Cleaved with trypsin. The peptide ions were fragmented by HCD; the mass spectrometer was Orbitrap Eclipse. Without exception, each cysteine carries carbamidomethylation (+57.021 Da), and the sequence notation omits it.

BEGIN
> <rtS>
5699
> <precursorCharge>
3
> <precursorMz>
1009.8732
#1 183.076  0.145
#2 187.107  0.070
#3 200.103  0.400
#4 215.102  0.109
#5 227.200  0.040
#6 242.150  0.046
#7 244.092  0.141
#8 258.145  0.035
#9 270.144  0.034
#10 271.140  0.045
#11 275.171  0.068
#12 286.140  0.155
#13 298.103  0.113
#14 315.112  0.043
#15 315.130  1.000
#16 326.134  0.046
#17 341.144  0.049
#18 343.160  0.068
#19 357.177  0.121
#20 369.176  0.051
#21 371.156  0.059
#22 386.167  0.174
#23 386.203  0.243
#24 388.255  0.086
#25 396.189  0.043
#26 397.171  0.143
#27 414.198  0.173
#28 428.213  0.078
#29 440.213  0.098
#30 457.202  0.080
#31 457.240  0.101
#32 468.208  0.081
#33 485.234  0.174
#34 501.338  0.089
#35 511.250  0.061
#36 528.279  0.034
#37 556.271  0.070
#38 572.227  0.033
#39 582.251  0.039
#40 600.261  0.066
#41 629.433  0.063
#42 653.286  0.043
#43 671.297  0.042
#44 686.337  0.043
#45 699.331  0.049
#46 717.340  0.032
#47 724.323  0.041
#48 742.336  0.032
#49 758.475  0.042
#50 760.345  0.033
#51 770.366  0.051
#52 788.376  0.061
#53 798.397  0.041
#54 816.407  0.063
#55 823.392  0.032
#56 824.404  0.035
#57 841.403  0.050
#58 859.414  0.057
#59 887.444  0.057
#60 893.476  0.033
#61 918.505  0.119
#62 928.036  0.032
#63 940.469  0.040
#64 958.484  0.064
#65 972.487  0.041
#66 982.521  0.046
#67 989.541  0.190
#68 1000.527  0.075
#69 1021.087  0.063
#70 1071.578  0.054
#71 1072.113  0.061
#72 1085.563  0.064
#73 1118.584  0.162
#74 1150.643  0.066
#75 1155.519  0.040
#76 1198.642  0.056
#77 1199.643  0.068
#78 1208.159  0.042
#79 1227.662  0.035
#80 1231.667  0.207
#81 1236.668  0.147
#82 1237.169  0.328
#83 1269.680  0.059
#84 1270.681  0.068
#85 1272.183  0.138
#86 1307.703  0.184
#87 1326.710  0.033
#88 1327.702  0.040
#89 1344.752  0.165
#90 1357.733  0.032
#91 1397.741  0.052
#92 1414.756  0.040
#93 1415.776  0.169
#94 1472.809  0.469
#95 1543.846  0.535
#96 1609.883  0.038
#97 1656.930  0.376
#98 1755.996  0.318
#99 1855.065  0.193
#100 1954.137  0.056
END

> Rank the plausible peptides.
AQDVAAGDGTTSVVVIAGALLEACEKLLQK, 0.99

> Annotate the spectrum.
183.076 (b2-NH3) | 187.107 (int(SV)) | 200.103 (b2) | 215.102 (int(DV)) | 242.150 (int(LQ)) | 244.092 (int(QD)) | 258.145 (y2-NH3) | 275.171 (y2) | 286.140 (int(DVA)) | 298.103 (b3-NH3) | 315.130 (b3) | 343.160 (int(QDV)) | 357.177 (int(DVAA)) | 386.203 (a4) | 388.255 (y3) | 396.189 (b4-H2O) | 397.171 (b4-NH3) | 414.198 (b4) | 457.240 (a5) | 468.208 (b5-NH3) | 485.234 (b5) | 501.338 (y4) | 528.279 (a6) | 556.271 (b6) | 629.433 (y5) | 758.475 (y6) | 918.505 (y7) | 928.036 (y17 2+) | 989.541 (y8) | 1021.087 (y19 2+) | 1118.584 (y9) | 1150.643 (y22 2+) | 1155.519 (b13-H2O) | 1199.643 (y23-NH3 2+) | 1208.159 (y23 2+) | 1227.662 (y24-H2O 2+) | 1231.667 (y10) | 1236.668 (y24 2+) | 1237.169 (y24 2+ isotope) | 1272.183 (y25 2+) | 1307.703 (y26 2+) | 1344.752 (y11) | 1414.756 (y28 2+) | 1415.776 (y12) | 1472.809 (y13) | 1543.846 (y14) | 1656.930 (y15) | 1755.996 (y16) | 1855.065 (y17) | 1954.137 (y18)

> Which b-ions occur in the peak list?
b2, b3, b4, b5 and b6.

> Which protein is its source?
T-complex protein 1 subunit delta (CCT4, Q9VK69), residues 90 to 119.